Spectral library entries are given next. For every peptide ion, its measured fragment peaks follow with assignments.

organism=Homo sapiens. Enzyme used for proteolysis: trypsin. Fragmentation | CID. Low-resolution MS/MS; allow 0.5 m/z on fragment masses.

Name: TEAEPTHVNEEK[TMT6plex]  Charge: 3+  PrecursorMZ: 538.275
203.17[53] [a2];
231.15[110] [b2];
302.23[28] [b3];
376.28[24] [y1];
413.22[11];
431.22[48] [b4];
492.86[13];
505.09[29];
511.96[15];
517.76[10];
526.55[37];
529.49[16];
532.34[14];
583.21[21];
591.30[15];
592.04[329] [y8(2+)];
619.53[13];
634.42[10] [y3];
647.55[50] [y9-H2O(2+)];
656.51[114] [y9(2+)];
683.38[35];
692.07[1000] [y10(2+)];
747.99[16];
756.55[13]
Reliability: confident